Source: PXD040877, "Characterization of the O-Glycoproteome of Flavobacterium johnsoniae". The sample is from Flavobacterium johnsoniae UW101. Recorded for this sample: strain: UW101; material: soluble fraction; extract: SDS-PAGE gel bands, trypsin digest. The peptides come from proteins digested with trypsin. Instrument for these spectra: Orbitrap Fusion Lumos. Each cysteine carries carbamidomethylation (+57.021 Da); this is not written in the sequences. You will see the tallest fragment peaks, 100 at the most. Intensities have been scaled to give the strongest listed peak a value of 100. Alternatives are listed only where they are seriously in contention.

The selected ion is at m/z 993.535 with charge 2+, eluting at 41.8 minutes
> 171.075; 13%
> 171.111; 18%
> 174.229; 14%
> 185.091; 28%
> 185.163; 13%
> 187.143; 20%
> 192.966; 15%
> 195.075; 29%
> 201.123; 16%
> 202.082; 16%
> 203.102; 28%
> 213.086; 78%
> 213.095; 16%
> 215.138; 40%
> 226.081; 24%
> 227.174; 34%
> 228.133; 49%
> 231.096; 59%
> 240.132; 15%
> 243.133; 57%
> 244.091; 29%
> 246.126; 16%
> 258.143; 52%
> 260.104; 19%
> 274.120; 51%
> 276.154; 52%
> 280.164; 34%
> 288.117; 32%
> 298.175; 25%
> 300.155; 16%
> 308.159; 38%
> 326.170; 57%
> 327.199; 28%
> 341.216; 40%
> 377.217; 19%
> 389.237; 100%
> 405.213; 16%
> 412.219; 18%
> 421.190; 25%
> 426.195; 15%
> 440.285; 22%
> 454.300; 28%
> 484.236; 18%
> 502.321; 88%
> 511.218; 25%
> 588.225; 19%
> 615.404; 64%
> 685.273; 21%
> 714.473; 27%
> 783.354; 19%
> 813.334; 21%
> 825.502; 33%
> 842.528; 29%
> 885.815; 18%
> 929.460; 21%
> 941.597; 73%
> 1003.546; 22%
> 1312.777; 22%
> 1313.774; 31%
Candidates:
  ETIENSGNSIVQVIILEK [confident]
Molecular formula: C86H148N22O31 | Cleavages seen: 9 of 17 | Protein match: DUF4265 domain-containing protein (Fjoh_2835, A5FG10) | Protein positions: 70-87 | Organism: Flavobacterium johnsoniae | Precursor neutral mass: 1985.055 Da | Order not fixed by the main ion series: E1-T2, I3-S6, G7-I10, E17-K18
Peaks accounted for:
187.143: int TI-CO
201.123: int SI
202.082: int NS
203.102: a2
213.086: b2-H2O
215.138: int TI
226.081: int EN-H2O
227.174: int II
228.133: int VQ
231.096: b2
243.133: int IE
244.091: int EN
258.143: y2-H2O
276.154: y2
326.170: b3-H2O
327.199: int VQV
341.216: int IVQ
389.237: y3
440.285: int IVQV
454.300: int QVII
502.321: y4
615.404: y5
714.473: y6
825.502: y7-NH3
842.528: y7
941.597: y8
1312.777: y12
1313.774: y12 isotope